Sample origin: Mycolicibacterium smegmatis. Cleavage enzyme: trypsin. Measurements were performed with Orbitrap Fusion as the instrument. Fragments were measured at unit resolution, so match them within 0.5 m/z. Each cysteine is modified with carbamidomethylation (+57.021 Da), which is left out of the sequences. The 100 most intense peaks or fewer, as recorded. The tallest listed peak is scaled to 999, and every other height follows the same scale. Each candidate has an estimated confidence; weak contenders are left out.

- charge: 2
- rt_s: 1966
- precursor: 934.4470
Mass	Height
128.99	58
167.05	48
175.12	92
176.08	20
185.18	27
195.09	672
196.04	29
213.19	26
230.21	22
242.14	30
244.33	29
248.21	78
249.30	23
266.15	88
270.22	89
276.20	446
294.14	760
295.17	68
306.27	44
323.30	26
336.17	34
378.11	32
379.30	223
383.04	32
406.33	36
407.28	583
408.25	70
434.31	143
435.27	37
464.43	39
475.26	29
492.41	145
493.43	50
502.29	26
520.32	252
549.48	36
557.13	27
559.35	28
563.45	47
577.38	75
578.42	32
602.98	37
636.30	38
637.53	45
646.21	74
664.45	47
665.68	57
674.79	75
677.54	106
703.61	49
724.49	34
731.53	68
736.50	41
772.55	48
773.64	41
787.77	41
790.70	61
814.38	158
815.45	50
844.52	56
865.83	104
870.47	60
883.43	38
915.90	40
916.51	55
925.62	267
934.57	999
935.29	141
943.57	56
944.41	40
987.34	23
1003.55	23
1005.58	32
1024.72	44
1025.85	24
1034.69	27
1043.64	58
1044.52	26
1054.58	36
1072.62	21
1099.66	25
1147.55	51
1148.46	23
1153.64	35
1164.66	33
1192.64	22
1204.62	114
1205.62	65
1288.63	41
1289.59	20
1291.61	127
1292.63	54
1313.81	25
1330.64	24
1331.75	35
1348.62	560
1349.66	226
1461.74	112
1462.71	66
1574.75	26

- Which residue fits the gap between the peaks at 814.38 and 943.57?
  That is a gap of 129.19, so it matches glutamate (E) (residue mass 129.04).

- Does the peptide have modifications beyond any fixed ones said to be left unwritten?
  None to report.

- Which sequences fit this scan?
  HGVILGSGGFEHNEQMR
How sure: confident
Also possible: n/a

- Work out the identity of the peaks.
  294.14 b3 | 195.09 b2 | 407.28 b4 | 1348.62 y12 | 276.20 b3-H2O | 925.62 precursor-H2O++ | 520.32 b5 | 1349.66 y12 isotope | 379.30 a4 | 814.38 y6 | 492.41 a5 | 434.31 y3 | 1291.61 y11 | 1204.62 y10 | 1461.74 y13 | 677.54 y5 | 865.83 y16++ | 175.12 y1 | 266.15 a3 | 674.79 y12++ | 577.38 b6 | 408.25 b4 isotope | 731.53 y13++ | 1462.71 y13 isotope | 1205.62 y10 isotope | 943.57 y7 | 1292.63 y11 isotope | 1147.55 y9 | 815.45 y6 isotope | 167.05 a2 | 664.45 b7 | 563.45 y4 | 306.27 y2 | 1288.63 b13-NH3 | 944.41 y7 isotope | 435.27 y3 isotope | 549.48 a6 | 1054.58 b11 | 578.42 b6 isotope | 559.35 b6-H2O | 1574.75 y14 | 502.29 b5-H2O | 1330.64 y12-H2O | 1148.46 y9 isotope | 1289.59 b13-NH3 isotope